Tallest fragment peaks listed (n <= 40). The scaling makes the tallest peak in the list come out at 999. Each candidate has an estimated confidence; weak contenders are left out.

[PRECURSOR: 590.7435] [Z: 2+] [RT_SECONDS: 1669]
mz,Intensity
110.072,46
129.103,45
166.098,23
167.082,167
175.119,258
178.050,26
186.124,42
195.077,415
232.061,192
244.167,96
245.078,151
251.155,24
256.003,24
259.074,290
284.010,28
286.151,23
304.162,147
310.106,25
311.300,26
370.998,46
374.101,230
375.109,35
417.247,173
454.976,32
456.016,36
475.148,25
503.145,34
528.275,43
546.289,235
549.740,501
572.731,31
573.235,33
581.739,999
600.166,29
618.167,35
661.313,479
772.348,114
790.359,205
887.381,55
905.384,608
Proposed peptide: QM[Oxidation]DEDELER (confident)
Mods: oxidation on M2
Chemical formula: C45H73N13O22S
Calculated monoisotopic mass: 1179.4714 Da
Precursor mass error: +0.9 ppm
Intensity explained: 68%
From protein: Thioredoxin domain-containing protein 9 (TXNDC9, O14530)
Interpreted peaks:
* 175.12 = y1
* 245.08 = int(DE)
* 259.07 = b2-NH3
* 286.15 = y2-H2O
* 304.16 = y2
* 374.10 = b3-NH3
* 417.25 = y3
* 503.15 = b4-NH3
* 528.28 = y4-H2O
* 546.29 = y4
* 581.74 = prec-H2O(2+)
* 618.17 = b5-NH3
* 661.31 = y5
* 772.35 = y6-H2O
* 790.36 = y6
* 887.38 = y7-H2O
* 905.38 = y7

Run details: The biological source of the sample is Homo sapiens. Precursor fragmentation: HCD.